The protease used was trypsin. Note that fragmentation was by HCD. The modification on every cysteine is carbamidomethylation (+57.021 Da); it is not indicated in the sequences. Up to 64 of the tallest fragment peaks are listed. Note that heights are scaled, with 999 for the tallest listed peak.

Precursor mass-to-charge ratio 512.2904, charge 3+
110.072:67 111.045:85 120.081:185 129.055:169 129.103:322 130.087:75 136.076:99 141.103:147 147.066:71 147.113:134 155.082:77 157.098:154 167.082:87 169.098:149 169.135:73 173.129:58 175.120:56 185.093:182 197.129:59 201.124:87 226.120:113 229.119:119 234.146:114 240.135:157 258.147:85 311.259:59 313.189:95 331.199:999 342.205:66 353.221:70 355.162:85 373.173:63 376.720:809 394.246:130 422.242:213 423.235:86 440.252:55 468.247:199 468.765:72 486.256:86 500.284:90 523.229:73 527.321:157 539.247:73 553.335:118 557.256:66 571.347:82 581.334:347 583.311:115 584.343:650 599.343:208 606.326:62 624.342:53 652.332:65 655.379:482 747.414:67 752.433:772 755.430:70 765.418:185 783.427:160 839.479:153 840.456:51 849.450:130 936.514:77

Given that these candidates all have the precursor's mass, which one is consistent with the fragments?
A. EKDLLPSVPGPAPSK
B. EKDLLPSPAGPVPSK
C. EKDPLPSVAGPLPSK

B, EKDLLPSPAGPVPSK. The counts of b and y ions that match are 13 for A, 15 for B and 6 for C.

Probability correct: 99%
Annotation:
y_1-H2O+	129.103
y_1-NH3+	130.087
internal-PA-CO	141.103
y_1+	147.113
internal-GP	155.082
y_3-H2O++	157.098
internal-PS-H2O	167.082
internal-PA	169.098
internal-PV-CO	169.135
internal-PS	185.093
internal-PV	197.129
internal-DL-CO	201.124
internal-PAG	226.120
internal-DL	229.119
y_2+	234.146
b_2-H2O+	240.135
b_2+	258.147
y_3-H2O+	313.189
y_3+	331.199
internal-DLL	342.205
b_3-H2O+	355.162
b_3+	373.173
y_8++	376.720
internal-PAGPV	422.242
b_4-H2O+	468.247
y_10++	468.765
b_4+	486.256
y_5+	527.321
a_5+	571.347
b_5-H2O+	581.334
y_6+	584.343
b_5+	599.343
y_7+	655.379
y_8+	752.433
a_7+	755.430
b_7-H2O+	765.418
b_7+	783.427
y_10+	936.514